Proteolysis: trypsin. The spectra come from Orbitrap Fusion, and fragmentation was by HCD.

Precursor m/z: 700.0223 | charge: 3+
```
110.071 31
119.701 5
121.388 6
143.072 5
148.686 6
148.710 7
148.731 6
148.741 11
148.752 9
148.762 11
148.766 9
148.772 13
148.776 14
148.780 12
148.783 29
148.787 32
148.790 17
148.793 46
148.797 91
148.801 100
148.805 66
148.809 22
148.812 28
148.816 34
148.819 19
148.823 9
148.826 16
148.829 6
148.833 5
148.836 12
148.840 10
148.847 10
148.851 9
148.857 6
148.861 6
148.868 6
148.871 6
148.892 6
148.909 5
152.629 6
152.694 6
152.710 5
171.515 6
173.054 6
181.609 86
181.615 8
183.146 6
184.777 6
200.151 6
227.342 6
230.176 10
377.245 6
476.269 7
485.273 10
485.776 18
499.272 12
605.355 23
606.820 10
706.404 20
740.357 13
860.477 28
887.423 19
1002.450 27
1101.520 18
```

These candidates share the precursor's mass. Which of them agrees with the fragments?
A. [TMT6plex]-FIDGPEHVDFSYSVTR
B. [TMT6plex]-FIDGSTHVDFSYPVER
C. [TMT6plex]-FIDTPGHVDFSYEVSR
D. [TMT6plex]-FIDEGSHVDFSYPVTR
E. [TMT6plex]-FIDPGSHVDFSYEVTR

The peptide is [TMT6plex]-FIDTPGHVDFSYEVSR (C).

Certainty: near certain
Peak labels: 110.071 -> immonium H | 377.245 -> b(1) | 499.272 -> b(7)^2+ | 605.355 -> b(3) | 706.404 -> b(4) | 740.357 -> y(6) | 860.477 -> b(6) | 887.423 -> y(7) | 1002.450 -> y(8) | 1101.520 -> y(9)